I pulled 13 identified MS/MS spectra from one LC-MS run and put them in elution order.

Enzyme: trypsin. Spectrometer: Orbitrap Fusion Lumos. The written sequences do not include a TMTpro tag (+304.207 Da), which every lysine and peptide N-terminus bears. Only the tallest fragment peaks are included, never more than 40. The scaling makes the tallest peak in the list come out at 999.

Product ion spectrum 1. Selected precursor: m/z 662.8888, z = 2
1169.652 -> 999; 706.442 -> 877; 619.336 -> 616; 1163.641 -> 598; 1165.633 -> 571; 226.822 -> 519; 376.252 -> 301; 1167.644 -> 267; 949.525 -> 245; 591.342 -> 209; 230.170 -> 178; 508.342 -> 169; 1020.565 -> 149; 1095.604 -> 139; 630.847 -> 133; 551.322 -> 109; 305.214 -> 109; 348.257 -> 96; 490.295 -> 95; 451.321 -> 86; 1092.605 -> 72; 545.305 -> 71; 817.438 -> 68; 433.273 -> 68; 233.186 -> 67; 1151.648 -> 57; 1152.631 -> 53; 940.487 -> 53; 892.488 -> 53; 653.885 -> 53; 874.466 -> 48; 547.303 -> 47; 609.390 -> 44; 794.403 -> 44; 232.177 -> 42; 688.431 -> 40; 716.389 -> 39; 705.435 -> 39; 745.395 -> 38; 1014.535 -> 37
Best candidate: AGGEPTGK - secure
Bond coverage: 7 of 7 | Observed mass: 1323.763 Da
Fragment matches:
tag ion: 305.214
a1: 348.257
b1: 376.252
b2: 433.273
y1: 451.321
b3: 490.295
y2: 508.342
a4: 591.342
y3: 609.390
b4: 619.336
parent-H2O^2+: 653.885
y4-H2O: 688.431
y4: 706.442
b5: 716.389
b6: 817.438
b7: 874.466
y7: 949.525

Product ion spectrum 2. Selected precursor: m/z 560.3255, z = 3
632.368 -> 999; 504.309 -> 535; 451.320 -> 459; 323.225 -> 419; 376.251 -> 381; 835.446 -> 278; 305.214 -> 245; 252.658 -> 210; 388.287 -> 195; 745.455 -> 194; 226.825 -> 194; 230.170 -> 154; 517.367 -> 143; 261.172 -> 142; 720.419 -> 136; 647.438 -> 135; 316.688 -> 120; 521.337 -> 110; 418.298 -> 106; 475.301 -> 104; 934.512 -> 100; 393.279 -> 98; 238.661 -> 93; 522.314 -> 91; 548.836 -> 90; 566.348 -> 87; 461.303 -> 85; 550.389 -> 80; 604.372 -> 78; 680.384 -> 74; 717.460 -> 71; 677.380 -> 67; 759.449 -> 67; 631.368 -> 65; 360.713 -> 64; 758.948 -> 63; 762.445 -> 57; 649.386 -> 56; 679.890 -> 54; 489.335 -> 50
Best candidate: AQQIVDAT(-18.01)DK - probable
Bond coverage: 9 of 9 | Observed mass: 1677.955 Da
Fragment matches:
tag ion: 305.214
y4^2+: 360.713
b1: 376.251
y1: 451.320
b2: 504.309
y2: 566.348
a3: 604.372
y3-H2O: 631.368
b3: 632.368
y3: 649.386
a4: 717.460
y4: 720.419
b4: 745.455
y5: 835.446
y6: 934.512

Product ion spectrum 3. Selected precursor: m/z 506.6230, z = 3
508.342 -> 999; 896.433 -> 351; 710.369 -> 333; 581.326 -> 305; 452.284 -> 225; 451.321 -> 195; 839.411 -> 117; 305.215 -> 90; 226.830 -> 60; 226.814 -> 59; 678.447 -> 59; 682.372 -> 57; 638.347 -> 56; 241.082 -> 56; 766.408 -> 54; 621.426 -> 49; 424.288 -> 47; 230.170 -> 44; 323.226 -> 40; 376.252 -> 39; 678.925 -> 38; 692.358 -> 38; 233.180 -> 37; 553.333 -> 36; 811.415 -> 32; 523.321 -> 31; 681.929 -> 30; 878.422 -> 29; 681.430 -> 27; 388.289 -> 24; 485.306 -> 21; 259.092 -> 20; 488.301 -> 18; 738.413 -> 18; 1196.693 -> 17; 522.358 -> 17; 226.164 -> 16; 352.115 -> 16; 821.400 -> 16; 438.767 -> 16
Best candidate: FEEEGLGK picked at isotope +1 - secure
Bond coverage: 7 of 7 | Source protein: dTDP-glucose 4,6-dehydratase (rmlB, Q6MLY4) | Location: 310-317 | Observed mass: 1516.847 Da (M+1 peak)
Fragment matches:
y1^2+: 226.164
int. EE-H2O: 241.082
int. EE: 259.092
tag ion: 305.215
a1: 424.288
y1: 451.321
b1: 452.284
y2: 508.342
a2: 553.333
b2: 581.326
y3: 621.426
y4: 678.447
a3: 682.372
b3-H2O: 692.358
b3: 710.369
a4: 811.415
b4-H2O: 821.400
b4: 839.411
b5-H2O: 878.422
b5: 896.433

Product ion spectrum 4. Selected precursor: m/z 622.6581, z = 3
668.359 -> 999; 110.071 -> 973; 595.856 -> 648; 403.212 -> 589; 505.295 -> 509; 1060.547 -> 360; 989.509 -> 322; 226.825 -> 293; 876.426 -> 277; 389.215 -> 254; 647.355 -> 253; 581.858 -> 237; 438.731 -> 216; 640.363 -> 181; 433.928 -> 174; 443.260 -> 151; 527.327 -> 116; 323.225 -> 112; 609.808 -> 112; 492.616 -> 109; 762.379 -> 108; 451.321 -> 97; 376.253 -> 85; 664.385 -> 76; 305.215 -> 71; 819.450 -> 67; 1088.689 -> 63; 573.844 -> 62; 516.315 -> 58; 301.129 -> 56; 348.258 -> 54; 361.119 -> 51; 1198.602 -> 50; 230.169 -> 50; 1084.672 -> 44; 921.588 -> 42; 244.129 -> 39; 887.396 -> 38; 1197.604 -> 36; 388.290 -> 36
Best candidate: AEYHALNDMVIER picked at isotope +1 - secure
Bond coverage: 9 of 12 | Source protein: NAD kinase (nadK, Q6MII5) | Location: 153-165 | Observed mass: 1864.952 Da (M+1 peak)
Fragment matches:
imm(H): 110.071
int. YH: 301.129
tag ion: 305.215
a1: 348.258
int. NDM: 361.119
b1: 376.253
b4^2+: 403.212
b5^2+: 438.731
b2: 505.295
y4: 516.315
b8^2+: 609.808
a3: 640.363
y5: 647.355
b3: 668.359
y6: 762.379
y7: 876.426
y8: 989.509
y9: 1060.547
y10: 1197.604
y10 isotope: 1198.602

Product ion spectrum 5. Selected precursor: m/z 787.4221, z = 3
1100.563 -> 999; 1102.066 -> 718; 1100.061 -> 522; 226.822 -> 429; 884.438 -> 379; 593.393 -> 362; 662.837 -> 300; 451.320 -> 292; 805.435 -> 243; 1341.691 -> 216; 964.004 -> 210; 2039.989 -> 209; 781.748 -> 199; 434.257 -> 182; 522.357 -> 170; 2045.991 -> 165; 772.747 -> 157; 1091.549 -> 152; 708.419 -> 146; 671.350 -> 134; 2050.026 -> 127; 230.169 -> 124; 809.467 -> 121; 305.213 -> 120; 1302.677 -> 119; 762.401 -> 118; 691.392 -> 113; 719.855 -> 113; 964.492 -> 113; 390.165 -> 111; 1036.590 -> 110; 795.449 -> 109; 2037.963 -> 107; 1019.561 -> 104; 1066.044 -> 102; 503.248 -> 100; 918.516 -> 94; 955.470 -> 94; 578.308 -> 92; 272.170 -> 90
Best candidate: ESGLNITPADNLTDAAK and a sodium ion in place of a proton (+21.982 Da), position not fixed by the fragments - probable
Source protein: Succinate--CoA ligase [ADP-forming] subunit beta (sucC, Q6MGW1) | Location: 363-379 | Observed mass: 2359.244 Da
Fragment matches:
tag ion: 305.213
b1: 434.257
y1: 451.320
y2: 522.357
b3: 578.308
y3: 593.393
y10-NH3^2+: 662.837
y10^2+: 671.350
b4: 691.392
y4: 708.419
parent-NH3^3+: 781.748
b5: 805.435
y5: 809.467
b6: 918.516
y16^2+: 964.004
b7: 1019.561
y7: 1036.590
y10: 1341.691

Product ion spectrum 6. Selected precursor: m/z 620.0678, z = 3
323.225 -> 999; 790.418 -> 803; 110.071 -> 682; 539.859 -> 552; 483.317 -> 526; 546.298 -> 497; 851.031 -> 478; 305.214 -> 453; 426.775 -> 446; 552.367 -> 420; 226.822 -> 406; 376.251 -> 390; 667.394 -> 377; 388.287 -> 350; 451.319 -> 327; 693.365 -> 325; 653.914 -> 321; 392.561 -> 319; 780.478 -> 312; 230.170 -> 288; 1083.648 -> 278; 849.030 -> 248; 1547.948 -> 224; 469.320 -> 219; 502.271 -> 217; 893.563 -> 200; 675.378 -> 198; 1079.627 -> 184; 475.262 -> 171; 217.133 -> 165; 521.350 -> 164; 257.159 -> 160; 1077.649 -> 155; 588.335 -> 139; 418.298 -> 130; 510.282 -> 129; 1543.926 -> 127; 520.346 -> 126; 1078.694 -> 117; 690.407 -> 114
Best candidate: N(+0.98)KILLSEK - secure
Bond coverage: 5 of 7 | Source protein: Adventurous gliding motility protein U (Bd2374, Q6MKL4) | Location: 589-596 | Observed mass: 1857.182 Da
Fragment matches:
tag ion: 305.214
b2^2+: 426.775
y1: 451.319
b3^2+: 483.317
b4^2+: 539.859
y3: 667.394
y4: 780.478
y5: 893.563

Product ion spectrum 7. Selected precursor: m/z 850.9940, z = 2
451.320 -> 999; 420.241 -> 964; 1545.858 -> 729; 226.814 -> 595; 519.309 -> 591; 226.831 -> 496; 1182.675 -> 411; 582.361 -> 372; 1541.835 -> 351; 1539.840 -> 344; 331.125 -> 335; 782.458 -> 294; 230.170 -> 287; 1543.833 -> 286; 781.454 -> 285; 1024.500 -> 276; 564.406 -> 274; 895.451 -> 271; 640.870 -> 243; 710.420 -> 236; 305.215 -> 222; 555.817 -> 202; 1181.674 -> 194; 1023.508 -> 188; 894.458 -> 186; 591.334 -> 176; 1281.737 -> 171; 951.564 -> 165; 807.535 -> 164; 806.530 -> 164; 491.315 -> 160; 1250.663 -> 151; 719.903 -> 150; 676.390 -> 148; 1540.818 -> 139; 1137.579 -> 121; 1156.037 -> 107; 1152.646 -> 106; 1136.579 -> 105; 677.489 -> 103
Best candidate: DVPYDEIIK picked at isotope +1 - secure
Bond coverage: 6 of 8 | Observed mass: 1699.973 Da (M+1 peak)
Fragment matches:
tag ion: 305.215
b1: 420.241
y1: 451.320
a2: 491.315
b2: 519.309
y2: 564.406
y7^2+: 591.334
y8^2+: 640.870
y3: 677.489
y4: 806.530
y4 isotope: 807.535
b5: 894.458
b7: 1136.579
b7 isotope: 1137.579
y7: 1181.674
y7 isotope: 1182.675

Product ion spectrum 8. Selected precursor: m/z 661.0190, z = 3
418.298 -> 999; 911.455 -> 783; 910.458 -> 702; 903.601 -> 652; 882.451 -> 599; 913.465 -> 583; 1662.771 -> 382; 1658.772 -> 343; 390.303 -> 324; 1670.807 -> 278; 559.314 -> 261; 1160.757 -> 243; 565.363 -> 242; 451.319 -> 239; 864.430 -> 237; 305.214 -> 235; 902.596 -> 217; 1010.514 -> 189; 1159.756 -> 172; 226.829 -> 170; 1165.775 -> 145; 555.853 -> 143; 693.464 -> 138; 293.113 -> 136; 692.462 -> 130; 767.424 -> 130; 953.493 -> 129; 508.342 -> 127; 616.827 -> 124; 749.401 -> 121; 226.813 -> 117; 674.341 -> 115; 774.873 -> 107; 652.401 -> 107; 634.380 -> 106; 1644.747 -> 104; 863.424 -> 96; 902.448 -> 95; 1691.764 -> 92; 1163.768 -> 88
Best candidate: LTDDDMTIIEGK + a sodium ion in place of a proton (+21.982 Da) (site open) - probable
Observed mass: 1980.035 Da
Fragment matches:
tag ion: 305.214
a1: 390.303
b1: 418.298
y1: 451.319
y2: 508.342
y7^2+: 559.314
y8^2+: 616.827
b3: 634.380
y9^2+: 674.341
b4: 749.401
b5: 864.430

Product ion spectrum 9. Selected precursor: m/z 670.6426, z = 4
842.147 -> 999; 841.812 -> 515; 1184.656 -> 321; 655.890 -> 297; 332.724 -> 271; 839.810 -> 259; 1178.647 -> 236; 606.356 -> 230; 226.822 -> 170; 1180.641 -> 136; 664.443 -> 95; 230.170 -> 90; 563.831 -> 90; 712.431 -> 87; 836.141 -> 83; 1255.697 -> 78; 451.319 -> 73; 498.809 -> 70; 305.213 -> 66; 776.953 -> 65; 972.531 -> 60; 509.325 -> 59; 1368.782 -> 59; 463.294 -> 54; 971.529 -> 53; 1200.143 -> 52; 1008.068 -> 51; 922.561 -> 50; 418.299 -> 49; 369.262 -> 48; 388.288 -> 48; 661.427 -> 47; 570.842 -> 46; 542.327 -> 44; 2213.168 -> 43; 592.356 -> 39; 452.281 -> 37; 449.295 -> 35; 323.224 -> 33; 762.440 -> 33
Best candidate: KGMASGAVIESFLDKGR picked at isotope +1 - secure
Bond coverage: 10 of 16 | Observed mass: 2678.541 Da (M+1 peak)
Fragment matches:
tag ion: 305.213
y3^2+: 332.724
b1^2+: 369.262
b3^2+: 463.294
b4^2+: 498.809
b5^2+: 542.327
y7^2+: 563.831
b6^2+: 570.842
b7^2+: 606.356
b8^2+: 655.890
y3: 664.443
b9^2+: 712.431
y4-NH3: 762.440
b10^2+: 776.953
y16^2+: 971.529
b14^2+: 1008.068
y8: 1255.697
y9: 1368.782

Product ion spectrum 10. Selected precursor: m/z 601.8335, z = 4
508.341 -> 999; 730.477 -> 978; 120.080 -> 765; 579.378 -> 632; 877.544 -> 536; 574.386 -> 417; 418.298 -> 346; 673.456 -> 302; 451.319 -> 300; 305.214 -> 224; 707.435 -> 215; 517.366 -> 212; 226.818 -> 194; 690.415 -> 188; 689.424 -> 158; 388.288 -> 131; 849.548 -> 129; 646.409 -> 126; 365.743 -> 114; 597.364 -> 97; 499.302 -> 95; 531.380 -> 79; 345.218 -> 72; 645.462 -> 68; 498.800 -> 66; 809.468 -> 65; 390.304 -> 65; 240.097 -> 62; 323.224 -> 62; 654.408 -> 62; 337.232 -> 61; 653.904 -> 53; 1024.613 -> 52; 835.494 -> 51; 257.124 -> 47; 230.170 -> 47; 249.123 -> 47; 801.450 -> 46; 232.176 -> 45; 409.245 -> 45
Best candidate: LVGVGFFTSGGN(+0.98)GAQQAGK - probable
Bond coverage: 12 of 18 | Observed mass: 2403.305 Da
Fragment matches:
imm(F): 120.080
int. FT: 249.123
int. QQ: 257.124
tag ion: 305.214
a1: 390.304
b1: 418.298
y1: 451.319
y2: 508.341
b2: 517.366
b3: 574.386
y3: 579.378
a4: 645.462
b4: 673.456
y4-H2O: 689.424
y4-NH3: 690.415
y4: 707.435
b5: 730.477
y5: 835.494
a6: 849.548
b6: 877.544
b7: 1024.613

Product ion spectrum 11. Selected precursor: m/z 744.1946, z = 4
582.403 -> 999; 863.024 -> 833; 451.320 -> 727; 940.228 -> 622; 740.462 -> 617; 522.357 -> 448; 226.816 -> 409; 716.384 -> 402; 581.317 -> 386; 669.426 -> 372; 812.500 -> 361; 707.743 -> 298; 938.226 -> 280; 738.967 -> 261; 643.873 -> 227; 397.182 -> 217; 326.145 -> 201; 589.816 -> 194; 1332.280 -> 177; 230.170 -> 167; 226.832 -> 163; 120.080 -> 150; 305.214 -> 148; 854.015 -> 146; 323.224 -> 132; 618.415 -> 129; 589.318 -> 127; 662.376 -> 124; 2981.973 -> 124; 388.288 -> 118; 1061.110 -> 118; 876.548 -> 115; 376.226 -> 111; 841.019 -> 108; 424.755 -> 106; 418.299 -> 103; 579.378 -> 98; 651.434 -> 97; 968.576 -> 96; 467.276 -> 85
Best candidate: TIVIKPSEFTPNNAIAFAK - secure
Bond coverage: 11 of 18 | Observed mass: 2972.749 Da
Fragment matches:
imm(F): 120.080
tag ion: 305.214
int. PNN: 326.145
int. PNNA: 397.182
y1: 451.320
y2: 522.357
b5^2+: 582.403
b3: 618.415
y3: 669.426
b8^2+: 738.967
y4: 740.462
b9^2+: 812.500
b10-H2O^2+: 854.015
b10^2+: 863.024
b12^2+: 968.576
b14^2+: 1061.110

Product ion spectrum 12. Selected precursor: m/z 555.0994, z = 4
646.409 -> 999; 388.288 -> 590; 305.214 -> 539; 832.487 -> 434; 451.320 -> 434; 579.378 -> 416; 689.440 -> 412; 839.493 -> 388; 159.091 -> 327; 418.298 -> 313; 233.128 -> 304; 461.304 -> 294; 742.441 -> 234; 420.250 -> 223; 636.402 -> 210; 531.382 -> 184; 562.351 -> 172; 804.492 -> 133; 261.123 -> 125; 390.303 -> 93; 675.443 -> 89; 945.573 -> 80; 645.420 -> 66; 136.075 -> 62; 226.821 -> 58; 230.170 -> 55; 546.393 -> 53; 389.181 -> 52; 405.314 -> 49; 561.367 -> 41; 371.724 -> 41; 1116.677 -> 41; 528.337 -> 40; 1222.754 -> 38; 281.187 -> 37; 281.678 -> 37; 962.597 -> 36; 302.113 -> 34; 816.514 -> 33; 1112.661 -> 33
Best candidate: ILDWIKPYQK picked at isotope +1 - probable
Bond coverage: 9 of 9 | Observed mass: 2216.368 Da (M+1 peak)
Fragment matches:
imm(Y): 136.075
imm(W): 159.091
int. PY-CO: 233.128
int. PY: 261.123
y2-NH3^2+: 281.678
int. DW: 302.113
tag ion: 305.214
y3^2+: 371.724
int. PYQ: 389.181
a1: 390.303
b1: 418.298
y4^2+: 420.250
y1: 451.320
b2: 531.382
int. IK: 546.393
y2-H2O: 561.367
y2-NH3: 562.351
y2: 579.378
y5^2+: 636.402
b3: 646.409
b6^2+: 689.440
y3: 742.441
a4: 804.492
b4: 832.487
y4: 839.493
b5: 945.573

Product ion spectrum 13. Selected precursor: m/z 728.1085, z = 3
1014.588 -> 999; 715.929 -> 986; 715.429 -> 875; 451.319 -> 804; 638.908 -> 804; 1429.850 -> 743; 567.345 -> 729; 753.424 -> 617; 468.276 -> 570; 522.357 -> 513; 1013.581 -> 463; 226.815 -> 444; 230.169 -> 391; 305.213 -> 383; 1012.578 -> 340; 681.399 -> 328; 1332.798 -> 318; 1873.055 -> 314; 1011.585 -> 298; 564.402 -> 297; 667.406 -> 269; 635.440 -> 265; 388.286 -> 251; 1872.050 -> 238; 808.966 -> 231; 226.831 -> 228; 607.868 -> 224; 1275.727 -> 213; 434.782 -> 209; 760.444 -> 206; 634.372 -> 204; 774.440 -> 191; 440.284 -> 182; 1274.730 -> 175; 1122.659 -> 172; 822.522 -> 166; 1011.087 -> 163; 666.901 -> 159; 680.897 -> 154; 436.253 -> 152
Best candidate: MKPFTFWLAK picked at isotope +1 - probable
Bond coverage: 6 of 9 | Observed mass: 2181.304 Da (M+1 peak)
Fragment matches:
tag ion: 305.213
b2^2+: 434.782
b1: 436.253
y1: 451.319
y2: 522.357
y3: 635.440
b6^2+: 680.897
b6^2+ isotope: 681.399